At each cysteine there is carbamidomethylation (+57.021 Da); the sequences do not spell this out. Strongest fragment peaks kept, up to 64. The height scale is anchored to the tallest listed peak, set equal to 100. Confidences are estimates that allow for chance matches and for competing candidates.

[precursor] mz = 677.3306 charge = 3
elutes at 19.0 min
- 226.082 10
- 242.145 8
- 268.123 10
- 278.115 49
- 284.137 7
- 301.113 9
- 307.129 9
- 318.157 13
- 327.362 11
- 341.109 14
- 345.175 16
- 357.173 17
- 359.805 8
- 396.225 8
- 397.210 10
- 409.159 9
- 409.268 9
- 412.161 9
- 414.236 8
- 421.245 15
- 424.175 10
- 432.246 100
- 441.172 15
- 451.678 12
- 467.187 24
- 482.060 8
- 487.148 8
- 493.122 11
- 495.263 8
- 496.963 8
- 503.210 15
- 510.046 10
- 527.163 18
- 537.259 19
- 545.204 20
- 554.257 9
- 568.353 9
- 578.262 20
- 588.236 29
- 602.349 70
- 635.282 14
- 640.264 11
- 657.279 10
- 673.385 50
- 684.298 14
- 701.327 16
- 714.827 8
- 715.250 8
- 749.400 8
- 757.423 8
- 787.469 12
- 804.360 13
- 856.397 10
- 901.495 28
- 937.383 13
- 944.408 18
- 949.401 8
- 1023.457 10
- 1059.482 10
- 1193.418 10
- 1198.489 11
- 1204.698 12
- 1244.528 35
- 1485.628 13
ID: YNYFLNENADLAGIPTSK
Posterior probability: 0.99
PTMs: none
Monoisotopic mass: 2028.9793 Da
Matched intensity: 45%
Cleavages seen: 10 of 17
Observed mass: 2028.970 Da
Residues the ladder does not order: Y1-N2, N6-E7, N8-A9, G13-I14, P15-K18
Marked peaks: 278.115 [b2+], 301.113 [int NAD], 357.173 [int LNE], 414.236 [y4-H2O+], 432.246 [y4+], 441.172 [b3+], 588.236 [b4+], 602.349 [y6+], 673.385 [y7+], 684.298 [b5-NH3+], 701.327 [b5+], 901.495 [y9+], 944.408 [b7+], 1244.528 [b10+]

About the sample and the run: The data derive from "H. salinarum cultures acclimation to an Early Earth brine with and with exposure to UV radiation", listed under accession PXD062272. The origin of the sample is Halobacterium salinarum NRC-1. For digestion, trypsin was used. Instrument used: maXis.